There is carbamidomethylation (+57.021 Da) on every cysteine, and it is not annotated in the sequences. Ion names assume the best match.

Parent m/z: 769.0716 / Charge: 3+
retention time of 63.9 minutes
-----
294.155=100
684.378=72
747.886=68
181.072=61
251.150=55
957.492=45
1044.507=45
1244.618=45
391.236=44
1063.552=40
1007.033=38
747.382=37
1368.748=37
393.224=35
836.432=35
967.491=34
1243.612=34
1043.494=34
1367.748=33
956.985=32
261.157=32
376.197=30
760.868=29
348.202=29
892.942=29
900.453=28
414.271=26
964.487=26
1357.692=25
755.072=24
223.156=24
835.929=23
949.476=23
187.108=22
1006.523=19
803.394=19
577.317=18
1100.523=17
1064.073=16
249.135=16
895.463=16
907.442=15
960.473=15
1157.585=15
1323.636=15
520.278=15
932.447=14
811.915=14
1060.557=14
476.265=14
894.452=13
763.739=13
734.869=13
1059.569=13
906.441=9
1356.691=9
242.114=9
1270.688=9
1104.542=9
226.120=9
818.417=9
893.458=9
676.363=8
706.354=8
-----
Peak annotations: y2 +NK = 261.16 | y11 = 1270.69 | y12 +P = 1367.75 | y12^2 = 684.38 | y15^2 +SSE = 835.93 | y16^2 +E = 900.45 | y17^2 +L = 956.99 | y18^2 +V = 1006.52 | b1 +[Carbamyl]-H = 181.07 | b2 +L = 294.16 | b3 +V = 393.22 | y8-H2O^2 = 476.27 | b16-H2O^2 = 892.94 | b16-NH3^2 = 893.46 | y15^2 isotope = 836.43 | y17^2 isotope = 957.49 | y18^2 isotope = 1007.03 | y12 isotope = 1368.75
Top candidate: [Carbamyl]-HLVLESSEPPFGPRNVIENK
Reliability: highly likely, 90%
Modifications: carbamylation on the N-terminus; Formula: C102H161N29O32; Error: +2.9 ppm; Bonds covered: 8 of 19; Protein: Protein TASOR 2 (TASOR2, Q5VWN6); Protein's organism: Homo sapiens; Observed mass: 2304.193 Da; Residues whose order the peaks leave open: S6-E8, P10-E18, N19-K20

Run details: In terms of species, the sample is from Homo sapiens. Proteolysis was carried out with trypsin. How were the ions fragmented? By HCD.